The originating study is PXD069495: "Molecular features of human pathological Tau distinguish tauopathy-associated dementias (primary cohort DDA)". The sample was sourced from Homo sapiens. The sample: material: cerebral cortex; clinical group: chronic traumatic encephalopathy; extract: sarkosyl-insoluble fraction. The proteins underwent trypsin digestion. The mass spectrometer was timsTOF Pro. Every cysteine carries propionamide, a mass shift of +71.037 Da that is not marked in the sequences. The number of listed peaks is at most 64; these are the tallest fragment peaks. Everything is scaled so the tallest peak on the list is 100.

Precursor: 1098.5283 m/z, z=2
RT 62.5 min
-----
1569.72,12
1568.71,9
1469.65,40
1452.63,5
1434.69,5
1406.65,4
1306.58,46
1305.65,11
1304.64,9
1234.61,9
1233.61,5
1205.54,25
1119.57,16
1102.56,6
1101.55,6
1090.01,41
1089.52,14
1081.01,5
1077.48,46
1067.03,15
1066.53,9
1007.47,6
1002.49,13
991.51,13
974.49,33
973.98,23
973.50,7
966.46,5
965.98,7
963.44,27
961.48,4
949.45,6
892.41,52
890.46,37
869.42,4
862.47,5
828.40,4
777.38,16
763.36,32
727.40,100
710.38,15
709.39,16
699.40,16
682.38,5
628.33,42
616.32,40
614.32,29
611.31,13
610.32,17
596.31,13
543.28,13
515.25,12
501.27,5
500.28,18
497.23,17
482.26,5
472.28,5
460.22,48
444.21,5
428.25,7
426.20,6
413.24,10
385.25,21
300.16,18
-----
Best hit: IADISQVYTQNAEM(+15.99)RPLGC
Certainty: 95%
Chemical formula: C92H150N26O32S2
Protein's organism: Homo sapiens
Observed mass: 2195.042 Da
Residues whose order the peaks leave open: I1-D3, P16-L17
Fragment annotation: 300.16 is b3, 385.25 is a4, 413.24 is b4, 460.22 is y4, 472.28 is a5, 482.26 is b5-H2O, 500.28 is b5, 610.32 is b6-H2O, 616.32 is y5, 628.33 is b6, 699.40 is a7, 709.39 is b7-H2O, 710.38 is b7-NH3, 727.40 is b7, 763.36 is y6, 828.40 is y7-CH4SO, 862.47 is a8, 890.46 is b8, 892.41 is y7, 963.44 is y8, 973.50 is b9-H2O, 973.98 is b17²⁺, 974.49 is b9-NH3, 991.51 is b9, 1002.49 is b18²⁺, 1066.53 is p-CH4SO²⁺, 1067.03 is p-CH4SO²⁺ iso1, 1077.48 is y9, 1089.52 is p-H2O²⁺, 1090.01 is p-NH3²⁺, 1101.55 is b10-H2O, 1102.56 is b10-H2O iso1, 1119.57 is b10, 1205.54 is y10, 1233.61 is b11, 1304.64 is b12, 1305.65 is b12 iso1, 1306.58 is y11, 1452.63 is y12-NH3, 1469.65 is y12, 1568.71 is y13, 1569.72 is y13 iso1